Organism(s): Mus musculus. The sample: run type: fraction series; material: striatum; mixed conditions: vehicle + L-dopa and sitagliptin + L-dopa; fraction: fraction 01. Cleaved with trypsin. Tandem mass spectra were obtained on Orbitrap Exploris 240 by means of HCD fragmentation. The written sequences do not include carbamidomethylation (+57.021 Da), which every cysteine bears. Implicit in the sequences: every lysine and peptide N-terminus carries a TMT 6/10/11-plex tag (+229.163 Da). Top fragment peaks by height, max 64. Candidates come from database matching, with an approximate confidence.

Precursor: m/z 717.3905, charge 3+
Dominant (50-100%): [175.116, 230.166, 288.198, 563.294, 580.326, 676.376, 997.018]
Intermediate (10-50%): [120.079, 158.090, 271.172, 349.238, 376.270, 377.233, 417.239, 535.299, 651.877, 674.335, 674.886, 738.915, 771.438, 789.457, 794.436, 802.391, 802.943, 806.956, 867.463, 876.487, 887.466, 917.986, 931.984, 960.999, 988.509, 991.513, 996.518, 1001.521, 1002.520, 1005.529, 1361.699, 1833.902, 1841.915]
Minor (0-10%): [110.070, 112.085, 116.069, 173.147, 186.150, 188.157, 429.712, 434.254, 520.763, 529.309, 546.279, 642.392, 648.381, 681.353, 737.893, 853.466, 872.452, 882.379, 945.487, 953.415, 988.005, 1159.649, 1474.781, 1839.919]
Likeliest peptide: FGELLSDKQQEELR (0.99)
Formula: C89[13C]8H158N22[15N]2O30
Calculated monoisotopic mass: 2149.1785 Da
Mass error: -13.4 ppm
Protein's organism: Mus musculus
Precursor neutral mass: 2149.150 Da
Stretches of unproven order: none
Annotated peaks: 112.085 immonium R-NH3; 120.079 immonium F; 158.090 y1-NH3; 175.116 y1; 230.166 cleaved tag; 271.172 y2-NH3; 288.198 y2; 349.238 a1; 377.233 b1; 417.239 y3; 434.254 b2; 535.299 a3; 546.279 y4; 563.294 b3; 580.326 y7++; 648.381 a4; 674.335 y5; 674.886 b8++; 676.376 b4; 681.353 y9++; 737.893 y10++; 738.915 b9++; 789.457 b5; 794.436 y11++; 802.391 y6; 802.943 b10++; 867.463 b11++; 876.487 b6; 887.466 y13++; 931.984 b12++; 991.513 b7; 1159.649 y7; 1361.699 y9; 1474.781 y10